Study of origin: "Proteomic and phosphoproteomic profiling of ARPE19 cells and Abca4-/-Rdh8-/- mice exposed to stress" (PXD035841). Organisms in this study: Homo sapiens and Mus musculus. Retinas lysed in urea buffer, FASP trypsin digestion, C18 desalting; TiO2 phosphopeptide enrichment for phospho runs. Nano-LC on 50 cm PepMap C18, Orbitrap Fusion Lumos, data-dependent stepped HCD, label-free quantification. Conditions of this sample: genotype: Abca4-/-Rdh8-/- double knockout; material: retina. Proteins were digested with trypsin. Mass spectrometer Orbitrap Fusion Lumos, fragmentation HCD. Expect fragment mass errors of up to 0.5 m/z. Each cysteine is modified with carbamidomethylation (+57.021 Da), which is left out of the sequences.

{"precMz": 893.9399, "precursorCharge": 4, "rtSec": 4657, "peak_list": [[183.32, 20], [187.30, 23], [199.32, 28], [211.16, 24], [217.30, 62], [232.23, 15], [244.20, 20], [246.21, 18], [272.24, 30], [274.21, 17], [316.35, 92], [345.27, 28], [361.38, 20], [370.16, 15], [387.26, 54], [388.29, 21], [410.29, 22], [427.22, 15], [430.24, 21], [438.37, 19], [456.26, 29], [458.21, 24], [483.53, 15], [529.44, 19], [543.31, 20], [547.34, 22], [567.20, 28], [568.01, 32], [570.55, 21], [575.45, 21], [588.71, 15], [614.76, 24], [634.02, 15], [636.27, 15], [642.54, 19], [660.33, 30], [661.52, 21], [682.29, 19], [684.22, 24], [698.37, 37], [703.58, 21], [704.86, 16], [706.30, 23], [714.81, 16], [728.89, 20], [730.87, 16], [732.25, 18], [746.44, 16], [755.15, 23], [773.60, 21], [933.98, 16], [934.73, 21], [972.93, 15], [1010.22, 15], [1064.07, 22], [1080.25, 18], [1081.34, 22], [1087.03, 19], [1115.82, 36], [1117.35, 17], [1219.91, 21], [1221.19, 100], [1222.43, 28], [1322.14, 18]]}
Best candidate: SEVACLLASSDPLAQ(deam)ISEDKPYAELWMGTHPR
Certainty: unlikely
Alternative assignments: SEVACLLASSDPLAQISEDKPYAELWMGTHPR selected as M+1 [unlikely]
Neutral mass: 3571.730 Da
Fragment ions, taking the likeliest candidate: b2 (217.30); y2 (272.24); b3 (316.35); b4 (387.26); b5 (547.34); b6 (660.33); y6 (698.37); y18^2 (1080.25); y19^2 (1115.82)